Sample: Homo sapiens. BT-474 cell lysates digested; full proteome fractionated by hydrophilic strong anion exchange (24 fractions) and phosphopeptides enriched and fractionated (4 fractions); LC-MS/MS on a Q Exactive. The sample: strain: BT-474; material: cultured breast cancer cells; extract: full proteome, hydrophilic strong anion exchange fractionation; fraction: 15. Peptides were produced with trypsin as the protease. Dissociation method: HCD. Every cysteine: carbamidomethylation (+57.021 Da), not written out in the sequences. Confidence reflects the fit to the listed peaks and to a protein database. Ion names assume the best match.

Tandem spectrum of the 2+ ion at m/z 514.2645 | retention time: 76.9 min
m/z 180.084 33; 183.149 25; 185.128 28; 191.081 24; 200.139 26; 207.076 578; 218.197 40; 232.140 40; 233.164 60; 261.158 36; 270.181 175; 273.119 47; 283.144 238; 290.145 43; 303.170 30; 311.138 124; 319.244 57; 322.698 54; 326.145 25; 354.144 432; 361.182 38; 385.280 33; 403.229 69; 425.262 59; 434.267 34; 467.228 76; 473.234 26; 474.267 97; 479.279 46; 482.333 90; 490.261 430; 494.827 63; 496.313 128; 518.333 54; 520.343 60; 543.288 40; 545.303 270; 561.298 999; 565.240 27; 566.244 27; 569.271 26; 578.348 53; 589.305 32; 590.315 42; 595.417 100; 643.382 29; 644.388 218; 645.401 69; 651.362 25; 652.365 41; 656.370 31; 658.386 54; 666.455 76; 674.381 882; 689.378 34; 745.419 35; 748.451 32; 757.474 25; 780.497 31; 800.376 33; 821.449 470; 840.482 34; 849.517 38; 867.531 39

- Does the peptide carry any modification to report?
  Yes, list carbamylation on the N-terminus.

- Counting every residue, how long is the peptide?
  Residues: 8.

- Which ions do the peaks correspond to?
  561.298 y_5
674.381 y_6
207.076 b_1
821.449 y_7
354.144 b_2
490.261 y_4
467.228 b_3
403.229 y_3
233.164 int(FL-CO)
273.119 y_2-NH3
290.145 y_2
543.288 y_5-H2O
261.158 int(FL)
656.370 y_6-H2O
185.128 int(LA)
473.234 y_4-NH3

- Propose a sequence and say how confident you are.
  {"[Carbamyl]-YFLASLDR": 0.99}